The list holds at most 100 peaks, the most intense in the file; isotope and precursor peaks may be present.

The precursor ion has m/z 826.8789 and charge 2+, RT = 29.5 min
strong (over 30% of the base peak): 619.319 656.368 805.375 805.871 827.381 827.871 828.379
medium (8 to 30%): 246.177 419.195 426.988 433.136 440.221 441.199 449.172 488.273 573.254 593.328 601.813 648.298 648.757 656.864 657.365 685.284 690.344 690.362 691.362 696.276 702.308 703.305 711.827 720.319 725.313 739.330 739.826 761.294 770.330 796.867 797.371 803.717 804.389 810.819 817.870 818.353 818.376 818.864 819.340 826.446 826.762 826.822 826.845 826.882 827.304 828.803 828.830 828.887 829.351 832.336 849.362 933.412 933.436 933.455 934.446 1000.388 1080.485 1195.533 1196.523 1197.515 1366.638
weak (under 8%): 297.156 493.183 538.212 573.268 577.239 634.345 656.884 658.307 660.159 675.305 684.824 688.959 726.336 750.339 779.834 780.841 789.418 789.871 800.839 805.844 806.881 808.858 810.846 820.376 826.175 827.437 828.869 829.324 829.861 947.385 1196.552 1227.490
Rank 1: ASQK(+43.01)DFENAMNQVK
Probability correct: 90%
Lower-ranked matches: none in contention
Elemental formula: C68H109N21O25S
Precursor error: -11.6 ppm
Bond coverage: 9 of 13
Measured neutral mass: 1651.743 Da
Peaks accounted for:
- 619.32: y(5)
- 826.88: precursor^2
- 818.38: precursor-NH3^2
- 804.39: y(7)
- 1195.53: y(10)
- 488.27: y(4)
- 739.83: y(12)-NH3^2 M+1
- 690.36: y(6)
- 739.33: y(12)-NH3^2
- 1080.49: y(9)
- 849.36: b(7)
- 441.20: b(4)-NH3
- 832.34: b(7)-NH3
- 720.32: b(6)
- 703.31: b(6)-NH3
- 817.87: precursor-H2O^2
- 1366.64: y(11)
- 691.36: y(6) M+1
- 702.31: b(6)-H2O
- 440.22: b(4)-H2O
- 246.18: y(2)
- 933.46: y(8)
- 573.27: b(5)
- 675.31: y(11)-NH3^2

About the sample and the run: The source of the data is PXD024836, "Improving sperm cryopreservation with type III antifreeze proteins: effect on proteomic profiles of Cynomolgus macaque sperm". Sample conditions: organism: Macaca fascicularis; material: sperm. Digestion protease: trypsin. The experiment used timsTOF Pro as its mass spectrometer.